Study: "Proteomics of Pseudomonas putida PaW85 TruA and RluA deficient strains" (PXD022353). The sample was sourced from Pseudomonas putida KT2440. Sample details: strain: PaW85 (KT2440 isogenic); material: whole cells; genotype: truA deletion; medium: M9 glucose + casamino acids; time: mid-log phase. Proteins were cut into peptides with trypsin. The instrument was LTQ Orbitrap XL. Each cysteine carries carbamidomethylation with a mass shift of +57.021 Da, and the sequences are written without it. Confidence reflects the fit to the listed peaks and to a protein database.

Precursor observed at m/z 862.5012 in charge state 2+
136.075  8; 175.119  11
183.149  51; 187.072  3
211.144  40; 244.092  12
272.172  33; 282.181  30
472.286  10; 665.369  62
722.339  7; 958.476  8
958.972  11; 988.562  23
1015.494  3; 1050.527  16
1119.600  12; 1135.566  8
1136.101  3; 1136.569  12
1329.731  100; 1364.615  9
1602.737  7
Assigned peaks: y1 +R at 175.119; y2 +P at 272.172; y4 +SI at 472.286; y8 at 988.562; y9 +M at 1119.600; y11 +PL at 1329.731; y11^2+ at 665.369; b3 +LAP at 282.181; int. PL-CO at 183.149; int. PL at 211.144
Proposed peptides:
1. LAPLPLMFQQISIPR	98%
Mods: none | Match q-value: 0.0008 | From protein: Uncharacterized protein YhjG (yhjG, Q88DG8) | Residues: 106-120 | Species: Pseudomonas putida | Precursor neutral mass: 1722.988 Da | Order taken from the database: L1-P3, P5-L6, F8-I11, S12-I13